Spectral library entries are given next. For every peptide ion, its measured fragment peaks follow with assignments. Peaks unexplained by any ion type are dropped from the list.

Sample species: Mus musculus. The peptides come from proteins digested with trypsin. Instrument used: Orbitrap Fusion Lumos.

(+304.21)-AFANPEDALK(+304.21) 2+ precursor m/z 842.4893
120.082 (rel. int. 61) (F immonium)
305.216 (rel. int. 89) (intact tag)
376.253 (rel. int. 100) (b1)
451.322 (rel. int. 79) (y1)
523.326 (rel. int. 52) (b2)
635.443 (rel. int. 36) (y3)
708.404 (rel. int. 77) (b4)
Assignment confidence: very strong

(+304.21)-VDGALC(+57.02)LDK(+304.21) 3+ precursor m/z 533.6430
305.218 (rel. int. 18) (intact tag)
404.285 (rel. int. 18) (b1)
451.322 (rel. int. 34) (y1)
519.310 (rel. int. 12) (b2)
566.347 (rel. int. 50) (y2)
576.334 (rel. int. 33) (b3)
619.375 (rel. int. 29) (a4)
647.370 (rel. int. 100) (b4)
679.434 (rel. int. 21) (y3)
760.457 (rel. int. 22) (b5)
Assignment confidence: very strong